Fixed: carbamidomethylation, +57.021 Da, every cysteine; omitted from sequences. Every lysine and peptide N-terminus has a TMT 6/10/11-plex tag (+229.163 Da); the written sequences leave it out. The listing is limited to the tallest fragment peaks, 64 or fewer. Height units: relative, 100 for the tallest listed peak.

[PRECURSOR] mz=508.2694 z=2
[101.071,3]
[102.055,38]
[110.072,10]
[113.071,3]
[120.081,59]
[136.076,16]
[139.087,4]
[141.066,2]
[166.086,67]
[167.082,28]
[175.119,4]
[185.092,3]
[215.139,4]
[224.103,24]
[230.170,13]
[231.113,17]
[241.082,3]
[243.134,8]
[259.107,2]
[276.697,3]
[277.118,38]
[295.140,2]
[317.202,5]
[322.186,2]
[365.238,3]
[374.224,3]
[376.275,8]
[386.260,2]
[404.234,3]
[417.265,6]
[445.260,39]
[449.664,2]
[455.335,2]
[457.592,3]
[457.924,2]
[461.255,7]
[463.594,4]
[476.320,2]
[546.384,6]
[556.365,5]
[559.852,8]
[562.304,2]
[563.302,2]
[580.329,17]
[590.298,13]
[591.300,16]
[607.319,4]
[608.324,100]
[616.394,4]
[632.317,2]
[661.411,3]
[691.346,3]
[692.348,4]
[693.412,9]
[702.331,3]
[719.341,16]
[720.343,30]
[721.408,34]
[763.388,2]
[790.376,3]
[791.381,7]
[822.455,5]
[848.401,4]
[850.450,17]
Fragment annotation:
| m/z | ion |
|---|---|
| 102.055 | imm(E) |
| 120.081 | imm(F) |
| 136.076 | imm(Y) |
| 166.086 | y1 |
| 215.139 | internal LE-CO |
| 230.170 | whole tag |
| 243.134 | internal LE |
| 277.118 | y2-H2O |
| 317.202 | b1 |
| 374.224 | b2 |
| 417.265 | a3 |
| 445.260 | b3 |
| 580.329 | a4 |
| 608.324 | b4 |
| 693.412 | a5 |
| 721.408 | b5 |
| 822.455 | a6 |
| 850.450 | b6 |
Candidate: SGAYLEF
How sure: good
Mods: only the fixed ones; Chemical formula: C45[13C]4H71N8[15N]O14; Monoisotopic mass: 1014.5225 Da; Share of listed intensity explained: 63%; Cleavages seen: 6 of 6; From protein: dTDP-glucose 4,6-dehydratase (rfbB, A0ABX6NBG7); Residues: 325-331; Peptide ends: one end was not made by the enzyme

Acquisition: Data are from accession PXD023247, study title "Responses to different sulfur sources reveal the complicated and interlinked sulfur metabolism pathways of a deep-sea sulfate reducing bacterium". Sample source (organism): Oceanidesulfovibrio marinus. Recorded for this sample: run type: fraction series; strain: CS1; material: cells. Protease for the digest: trypsin. Mass spectrometer Q Exactive Plus, fragmentation HCD.